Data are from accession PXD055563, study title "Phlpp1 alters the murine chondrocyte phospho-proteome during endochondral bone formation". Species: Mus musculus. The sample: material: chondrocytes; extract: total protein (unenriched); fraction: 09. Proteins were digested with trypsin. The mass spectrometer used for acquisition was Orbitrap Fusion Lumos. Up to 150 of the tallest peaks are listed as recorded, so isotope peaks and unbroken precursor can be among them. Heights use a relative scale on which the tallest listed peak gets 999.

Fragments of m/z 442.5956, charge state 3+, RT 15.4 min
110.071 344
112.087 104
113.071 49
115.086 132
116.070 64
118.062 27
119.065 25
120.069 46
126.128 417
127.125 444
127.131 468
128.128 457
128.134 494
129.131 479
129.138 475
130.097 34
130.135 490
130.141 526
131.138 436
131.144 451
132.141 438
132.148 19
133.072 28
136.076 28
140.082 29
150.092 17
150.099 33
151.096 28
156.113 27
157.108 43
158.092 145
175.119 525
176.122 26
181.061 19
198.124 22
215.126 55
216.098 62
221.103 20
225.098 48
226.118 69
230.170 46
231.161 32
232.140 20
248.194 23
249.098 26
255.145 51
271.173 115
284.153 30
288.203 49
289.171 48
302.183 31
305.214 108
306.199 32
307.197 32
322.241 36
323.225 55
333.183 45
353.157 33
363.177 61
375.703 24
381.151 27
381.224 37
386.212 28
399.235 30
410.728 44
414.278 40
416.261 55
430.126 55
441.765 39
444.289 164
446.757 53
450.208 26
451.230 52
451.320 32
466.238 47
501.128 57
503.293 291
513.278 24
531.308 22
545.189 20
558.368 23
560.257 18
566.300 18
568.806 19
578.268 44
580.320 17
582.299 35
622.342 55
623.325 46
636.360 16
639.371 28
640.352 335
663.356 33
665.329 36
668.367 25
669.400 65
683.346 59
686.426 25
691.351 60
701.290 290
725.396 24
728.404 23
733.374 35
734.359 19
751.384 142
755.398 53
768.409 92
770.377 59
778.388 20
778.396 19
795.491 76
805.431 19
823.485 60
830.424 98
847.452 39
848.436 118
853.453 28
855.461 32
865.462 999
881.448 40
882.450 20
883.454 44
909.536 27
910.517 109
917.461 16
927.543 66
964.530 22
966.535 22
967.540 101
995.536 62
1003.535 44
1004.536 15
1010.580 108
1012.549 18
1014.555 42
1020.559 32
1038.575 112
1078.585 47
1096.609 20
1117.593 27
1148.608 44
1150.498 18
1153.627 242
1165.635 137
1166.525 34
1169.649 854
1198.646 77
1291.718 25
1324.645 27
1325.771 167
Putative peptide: [TMTpro]-RPQHSQLR, 0.99
PTMs: a TMTpro tag on the N-terminus; Molecular formula: C50[13C]7H97N19[15N]2O15; Mass error: +0.1 ppm; Protein's organism: Mus musculus; Neutral mass: 1324.765 Da
Annotation: {"110.071": "imm H", "112.087": "imm R-NH3", "126.128": "reporter ion", "127.125": "reporter ion", "127.131": "reporter ion", "128.128": "reporter ion", "128.134": "reporter ion", "129.131": "reporter ion", "129.138": "reporter ion", "130.135": "reporter ion", "130.141": "reporter ion", "131.138": "reporter ion", "131.144": "reporter ion", "132.141": "reporter ion", "132.148": "reporter ion", "157.108": "y1-H2O", "158.092": "y1-NH3", "175.119": "y1", "176.122": "y1 M+1", "198.124": "int PQ-CO", "216.098": "int SQ", "225.098": "int HS", "226.118": "int PQ", "231.161": "b1++", "271.173": "y2-NH3", "288.203": "y2", "305.214": "tag ion", "353.157": "int QHS", "363.177": "int PQH", "375.703": "y6-H2O++", "399.235": "y3-NH3", "416.261": "y3", "446.757": "b5-H2O++", "450.208": "int PQHS", "466.238": "int HSQL", "503.293": "y4", "558.368": "b2", "578.268": "int PQHSQ", "622.342": "y5-H2O", "623.325": "y5-NH3", "640.352": "y5", "669.400": "b3-NH3", "686.426": "b3", "691.351": "int PQHSQL", "751.384": "y6-NH3", "768.409": "y6", "795.491": "a4", "823.485": "b4", "847.452": "y7-H2O", "848.436": "y7-NH3", "865.462": "y7", "910.517": "b5", "1010.580": "a6", "1020.559": "b6-H2O", "1038.575": "b6", "1325.771": "precursor"}